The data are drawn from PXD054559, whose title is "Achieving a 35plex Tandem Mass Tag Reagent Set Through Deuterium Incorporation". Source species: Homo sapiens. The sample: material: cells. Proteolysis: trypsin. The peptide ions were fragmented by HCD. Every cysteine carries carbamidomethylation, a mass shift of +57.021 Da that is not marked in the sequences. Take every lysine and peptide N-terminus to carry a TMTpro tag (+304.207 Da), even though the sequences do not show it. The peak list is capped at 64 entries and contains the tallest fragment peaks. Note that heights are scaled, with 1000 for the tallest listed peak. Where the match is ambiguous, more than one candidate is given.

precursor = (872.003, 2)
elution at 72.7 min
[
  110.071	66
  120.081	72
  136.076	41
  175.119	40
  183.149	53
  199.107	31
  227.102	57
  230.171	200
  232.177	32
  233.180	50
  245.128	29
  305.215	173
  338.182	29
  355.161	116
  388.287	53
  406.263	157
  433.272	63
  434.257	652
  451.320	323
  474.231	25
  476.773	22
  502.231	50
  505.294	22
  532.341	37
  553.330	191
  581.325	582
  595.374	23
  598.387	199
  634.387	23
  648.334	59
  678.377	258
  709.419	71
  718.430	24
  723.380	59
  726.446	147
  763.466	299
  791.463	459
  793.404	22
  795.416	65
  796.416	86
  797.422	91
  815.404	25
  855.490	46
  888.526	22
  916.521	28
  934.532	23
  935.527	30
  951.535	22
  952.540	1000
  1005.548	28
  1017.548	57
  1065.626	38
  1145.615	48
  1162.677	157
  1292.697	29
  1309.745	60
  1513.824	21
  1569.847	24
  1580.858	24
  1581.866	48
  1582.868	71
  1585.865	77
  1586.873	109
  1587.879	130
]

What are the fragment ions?
y1 = 451.320, y2 = 598.387, y3 = 726.446, y4 = 855.490, y5 = 952.540, y5 2+ = 476.773, y6 = 1065.626, y7 = 1162.677, y8 = 1309.745, b1 = 434.257, b2 = 581.325, b3 = 678.377, b4 = 791.463, b6 = 1017.548, b7 = 1145.615, y3-NH3 = 709.419, y5-H2O = 934.532, a1 = 406.263, a2 = 553.330, a4 = 763.466, internal-PE-CO = 199.107, internal-PE = 227.102, internal-FP = 245.128, internal-PEQ = 355.161, internal-PEQF = 502.231, immonium F = 120.081, whole tag = 305.215

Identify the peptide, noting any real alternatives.
EFPIPEQFK - 99%

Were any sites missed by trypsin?
The peptide contains none.

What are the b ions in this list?
b1, b2, b3, b4, b6 and b7.

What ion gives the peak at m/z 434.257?
The peak at m/z 434.257 is assigned to b1, which represents the first residue (E), charge 1+.